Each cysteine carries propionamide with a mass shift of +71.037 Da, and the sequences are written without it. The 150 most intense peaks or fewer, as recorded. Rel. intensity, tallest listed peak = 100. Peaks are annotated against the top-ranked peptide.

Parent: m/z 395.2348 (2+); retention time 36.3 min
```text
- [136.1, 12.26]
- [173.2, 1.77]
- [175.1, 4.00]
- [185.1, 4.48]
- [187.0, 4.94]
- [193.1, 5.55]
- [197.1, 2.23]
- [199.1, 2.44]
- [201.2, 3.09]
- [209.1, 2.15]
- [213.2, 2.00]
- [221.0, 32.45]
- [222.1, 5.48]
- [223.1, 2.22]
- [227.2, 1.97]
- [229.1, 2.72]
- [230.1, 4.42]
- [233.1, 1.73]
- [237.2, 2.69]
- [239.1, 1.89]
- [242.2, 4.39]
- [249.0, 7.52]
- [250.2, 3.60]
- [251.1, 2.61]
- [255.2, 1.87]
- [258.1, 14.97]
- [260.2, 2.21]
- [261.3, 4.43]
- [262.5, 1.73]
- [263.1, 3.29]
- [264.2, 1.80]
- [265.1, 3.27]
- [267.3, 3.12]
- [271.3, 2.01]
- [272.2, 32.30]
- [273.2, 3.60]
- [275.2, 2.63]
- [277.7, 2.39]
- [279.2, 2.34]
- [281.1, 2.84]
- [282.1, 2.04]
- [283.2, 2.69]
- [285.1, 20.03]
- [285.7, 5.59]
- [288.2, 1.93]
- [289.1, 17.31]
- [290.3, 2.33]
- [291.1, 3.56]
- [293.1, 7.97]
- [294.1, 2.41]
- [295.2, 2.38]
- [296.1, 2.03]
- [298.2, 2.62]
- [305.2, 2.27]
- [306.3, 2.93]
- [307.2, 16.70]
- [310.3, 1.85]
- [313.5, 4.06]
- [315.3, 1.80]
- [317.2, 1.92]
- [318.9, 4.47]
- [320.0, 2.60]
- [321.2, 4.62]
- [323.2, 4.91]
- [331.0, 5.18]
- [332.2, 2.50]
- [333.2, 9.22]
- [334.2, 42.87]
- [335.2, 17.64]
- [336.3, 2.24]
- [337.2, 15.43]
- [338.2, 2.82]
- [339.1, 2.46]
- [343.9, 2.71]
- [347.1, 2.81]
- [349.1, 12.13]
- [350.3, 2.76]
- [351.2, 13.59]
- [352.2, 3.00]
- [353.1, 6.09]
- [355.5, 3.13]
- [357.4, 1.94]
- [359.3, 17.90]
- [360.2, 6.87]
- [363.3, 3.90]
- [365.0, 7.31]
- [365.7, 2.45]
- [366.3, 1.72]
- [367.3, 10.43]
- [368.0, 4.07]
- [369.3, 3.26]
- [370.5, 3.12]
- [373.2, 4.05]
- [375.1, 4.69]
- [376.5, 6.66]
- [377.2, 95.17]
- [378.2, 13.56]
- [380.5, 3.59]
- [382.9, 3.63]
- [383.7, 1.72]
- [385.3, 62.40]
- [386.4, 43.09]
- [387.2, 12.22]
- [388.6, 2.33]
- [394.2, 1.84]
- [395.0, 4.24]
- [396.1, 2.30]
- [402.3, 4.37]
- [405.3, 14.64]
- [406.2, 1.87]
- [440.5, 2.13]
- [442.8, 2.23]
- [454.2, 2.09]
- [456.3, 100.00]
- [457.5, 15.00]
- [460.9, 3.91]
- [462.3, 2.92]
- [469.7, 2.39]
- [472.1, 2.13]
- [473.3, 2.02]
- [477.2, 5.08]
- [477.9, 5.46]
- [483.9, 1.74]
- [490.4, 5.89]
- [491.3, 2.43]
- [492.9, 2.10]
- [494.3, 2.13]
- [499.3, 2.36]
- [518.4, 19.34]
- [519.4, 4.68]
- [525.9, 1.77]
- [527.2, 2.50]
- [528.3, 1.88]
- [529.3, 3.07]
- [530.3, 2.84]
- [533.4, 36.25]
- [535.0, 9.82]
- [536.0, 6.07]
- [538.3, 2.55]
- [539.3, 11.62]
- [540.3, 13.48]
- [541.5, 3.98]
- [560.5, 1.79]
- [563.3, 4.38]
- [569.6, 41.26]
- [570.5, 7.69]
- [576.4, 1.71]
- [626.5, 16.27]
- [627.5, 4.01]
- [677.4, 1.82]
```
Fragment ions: y2 272.2; y3 385.3; y4 456.3; y5 569.6; y6 626.5; b2 221.0; b3 334.2; b4 405.3; b5 518.4; y3-H2O 367.3; a2 193.1; a3 306.3; b4+i 406.2; y4+i 457.5; b5+i 519.4; y5+i 570.5; y6+i 627.5
Rank 1: YGLAIPR
Certainty: high
Modified residues: none
Molecular formula: C37H60N10O9
Calculated monoisotopic mass: 788.4545 Da
Precursor error: +0.7 ppm
Share of listed intensity explained: 35%
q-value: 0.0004
Stretches of unproven order: P6-R7

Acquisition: The sample: run type: fraction series; organism: Methanosaeta and Candidatus Velamenicoccus archaeovorus (enrichment culture); material: cells; medium: methanogenic medium with limonene as carbon source; fraction: gel slice 01. The proteins were cleaved with trypsin. Instrument: LTQ Orbitrap Velos; fragmentation: CID. Fragment tolerance: 0.5 m/z.